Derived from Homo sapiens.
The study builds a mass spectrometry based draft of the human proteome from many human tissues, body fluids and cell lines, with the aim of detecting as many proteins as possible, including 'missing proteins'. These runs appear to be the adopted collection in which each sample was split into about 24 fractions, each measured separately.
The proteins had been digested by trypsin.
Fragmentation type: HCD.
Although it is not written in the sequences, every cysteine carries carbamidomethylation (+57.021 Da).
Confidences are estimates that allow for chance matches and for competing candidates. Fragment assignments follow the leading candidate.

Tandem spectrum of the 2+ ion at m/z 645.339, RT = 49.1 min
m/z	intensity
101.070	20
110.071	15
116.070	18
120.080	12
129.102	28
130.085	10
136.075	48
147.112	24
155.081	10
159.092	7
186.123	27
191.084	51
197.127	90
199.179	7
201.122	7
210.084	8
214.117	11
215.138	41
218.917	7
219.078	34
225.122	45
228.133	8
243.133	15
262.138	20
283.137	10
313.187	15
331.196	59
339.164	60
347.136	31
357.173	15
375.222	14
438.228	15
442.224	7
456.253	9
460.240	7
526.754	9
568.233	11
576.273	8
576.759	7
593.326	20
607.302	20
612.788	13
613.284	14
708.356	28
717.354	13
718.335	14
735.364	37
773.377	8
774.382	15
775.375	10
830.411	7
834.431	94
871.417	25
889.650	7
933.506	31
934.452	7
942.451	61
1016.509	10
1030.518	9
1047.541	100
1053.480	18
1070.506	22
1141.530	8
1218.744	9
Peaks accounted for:
- y1 +K, 147.112
- y3 +PS, 331.196
- y4 +E, 460.240
- y5 +F, 607.302
- y6 +Q, 735.364
- y7 +V, 834.431
- y8 +V, 933.506
- y9 +N, 1047.541
- b2 +(+42.01)-TV, 243.133
- b3 +N, 357.173
- y1-H2O, 129.102
- y1-NH3, 130.085
- y3-H2O, 313.187
- y4-H2O, 442.224
- y6-H2O, 717.354
- y6-NH3, 718.335
- y9-NH3, 1030.518
- b2-H2O, 225.122
- b3-H2O, 339.164
- b4-H2O, 438.228
- b8-NH3, 942.451
- a1, 116.070
- a2, 215.138
- internal VN-CO, 186.123
- internal VN, 214.117
- internal VQ, 228.133
- imm. Q, 101.070
- imm. F, 120.080
Best hit: (+42.01)-TVNVVQFEPSK
Conf.: high
Mods: acetylation on the N-terminus | Calculated monoisotopic mass: 1288.6663 Da | Intensity explained: 57% | Protein match: Glycine--tRNA ligase (GARS1, P41250) | Observed mass: 1288.663 Da | Order not shown by the fragments: T1-V2, P9-S10